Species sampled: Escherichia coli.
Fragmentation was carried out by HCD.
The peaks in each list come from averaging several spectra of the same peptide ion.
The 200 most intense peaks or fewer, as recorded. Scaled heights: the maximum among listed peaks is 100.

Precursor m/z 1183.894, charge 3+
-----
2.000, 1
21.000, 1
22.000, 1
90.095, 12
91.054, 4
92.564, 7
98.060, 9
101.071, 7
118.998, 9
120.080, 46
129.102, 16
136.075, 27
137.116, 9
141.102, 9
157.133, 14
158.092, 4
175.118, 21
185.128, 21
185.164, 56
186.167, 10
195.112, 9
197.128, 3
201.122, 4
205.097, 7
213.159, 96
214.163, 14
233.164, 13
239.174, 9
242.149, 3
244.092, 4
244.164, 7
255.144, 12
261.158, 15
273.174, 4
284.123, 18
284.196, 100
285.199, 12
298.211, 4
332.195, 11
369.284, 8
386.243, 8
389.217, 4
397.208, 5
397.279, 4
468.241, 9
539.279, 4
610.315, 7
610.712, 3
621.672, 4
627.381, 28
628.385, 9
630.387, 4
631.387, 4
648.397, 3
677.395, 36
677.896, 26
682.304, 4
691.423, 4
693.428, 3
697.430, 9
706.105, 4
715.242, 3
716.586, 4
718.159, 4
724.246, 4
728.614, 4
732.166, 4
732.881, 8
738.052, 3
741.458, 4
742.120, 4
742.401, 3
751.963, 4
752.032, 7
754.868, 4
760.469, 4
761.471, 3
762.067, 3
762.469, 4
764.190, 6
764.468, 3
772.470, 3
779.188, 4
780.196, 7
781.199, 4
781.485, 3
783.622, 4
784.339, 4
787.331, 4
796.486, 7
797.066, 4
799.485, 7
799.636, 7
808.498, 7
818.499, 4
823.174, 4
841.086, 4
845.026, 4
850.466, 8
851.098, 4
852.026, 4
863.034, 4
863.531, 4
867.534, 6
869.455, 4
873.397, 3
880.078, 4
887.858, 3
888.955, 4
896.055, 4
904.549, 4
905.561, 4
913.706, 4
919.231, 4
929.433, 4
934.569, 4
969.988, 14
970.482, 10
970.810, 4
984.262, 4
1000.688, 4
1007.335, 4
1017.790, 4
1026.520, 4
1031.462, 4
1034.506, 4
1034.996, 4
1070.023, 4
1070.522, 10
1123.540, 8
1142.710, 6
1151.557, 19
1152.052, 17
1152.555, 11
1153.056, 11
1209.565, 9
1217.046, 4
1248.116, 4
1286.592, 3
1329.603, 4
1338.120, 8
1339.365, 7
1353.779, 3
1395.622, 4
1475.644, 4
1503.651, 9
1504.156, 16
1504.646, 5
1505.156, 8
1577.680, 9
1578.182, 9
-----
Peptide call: LVALFGCGDQEDYAEYFC(+57.02)DALGTIRDIIEPR [90%]
Modified residues: carbamidomethylation on C18; Calculated monoisotopic mass: 3548.6592 Da; Share of listed intensity explained: 58%; Bond coverage: 12 of 30; From protein: Flavodoxin 1 (fldA, P61949)
Peak labels:
101.071	imm Q
120.080	imm F
136.075	imm Y
157.133	internal-AL-28
158.092	y1-17
175.118	y1
185.128	internal-AL
185.164	a2
186.167	a2+i
205.097	internal-FG
213.159	b2
214.163	b2+i
233.164	internal-LF-28
242.149	internal-ALG
244.092	internal-DQ
255.144	y2-17
261.158	internal-LF
284.196	b3
285.199	b3+i
332.195	internal-ALF
369.284	a4
389.217	internal-ALFG
397.279	b4
627.381	y5
628.385	y5+i
677.395	y12^2
677.896	y12^2+i
742.401	y6
969.988	y16^2
970.482	y16^2+i
1034.506	y17^2
1034.996	y17^2+i
1070.023	y18^2
1070.522	y18^2+i
1151.557	y19^2
1152.052	y19^2+i
1152.555	y19^2+2i
1153.056	y19^2+3i
1353.779	y12
1395.622	b25-18^2
1503.651	y26^2
1504.156	y26^2+i
1504.646	y26^2+2i
1505.156	y26^2+3i